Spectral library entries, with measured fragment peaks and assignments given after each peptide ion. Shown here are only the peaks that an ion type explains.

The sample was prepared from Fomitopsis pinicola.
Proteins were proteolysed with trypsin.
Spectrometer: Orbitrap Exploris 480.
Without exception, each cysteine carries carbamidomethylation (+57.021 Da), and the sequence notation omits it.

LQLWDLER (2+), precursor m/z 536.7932
175.119 57 y1
225.124 27 b2-NH3
242.150 46 b2
417.244 34 y3
718.353 62 y5
831.434 100 y6
942.477 20 y7-NH3
Confidence in the match: 95%

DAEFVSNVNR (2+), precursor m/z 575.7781
120.081 37 imm(F)
159.077 58 a2
175.119 72 y1
187.072 77 b2
316.113 71 b3
502.270 21 y4
589.303 100 y5
688.373 75 y6
835.449 61 y7
Confidence in the match: 99%

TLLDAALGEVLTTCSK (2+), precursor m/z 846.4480
147.114 22 y1
187.143 100 a2
215.140 62 b2
495.225 54 y4
585.327 22 b6
596.277 55 y5
709.352 23 y6
1107.575 43 y10
1178.612 23 y11
Confidence in the match: 99%